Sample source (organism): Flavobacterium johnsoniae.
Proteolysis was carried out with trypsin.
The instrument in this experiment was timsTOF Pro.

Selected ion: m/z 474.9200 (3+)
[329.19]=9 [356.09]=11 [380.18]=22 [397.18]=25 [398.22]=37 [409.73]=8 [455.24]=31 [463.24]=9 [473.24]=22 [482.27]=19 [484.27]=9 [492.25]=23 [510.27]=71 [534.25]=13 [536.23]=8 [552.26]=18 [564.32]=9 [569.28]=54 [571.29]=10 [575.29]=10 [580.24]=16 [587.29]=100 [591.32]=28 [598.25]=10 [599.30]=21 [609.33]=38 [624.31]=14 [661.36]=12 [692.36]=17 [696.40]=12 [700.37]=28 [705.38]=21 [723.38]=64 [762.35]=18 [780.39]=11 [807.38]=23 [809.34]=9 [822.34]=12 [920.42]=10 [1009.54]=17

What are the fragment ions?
[(329.19, "y3"), (397.18, "b4"), (398.22, "y4-H2O"), (409.73, "b8-H2O++"), (455.24, "y5-H2O"), (473.24, "y5"), (482.27, "a5"), (510.27, "b5"), (569.28, "y6-H2O"), (587.29, "y6"), (591.32, "b6-H2O"), (609.33, "b6"), (700.37, "y7"), (723.38, "b7"), (1009.54, "y10-NH3")]

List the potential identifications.
HTSALVNINGSPGR (99%)

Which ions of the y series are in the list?
y3, y5, y6 and y7.

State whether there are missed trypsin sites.
No missed sites.

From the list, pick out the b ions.
b4, b5, b6 and b7.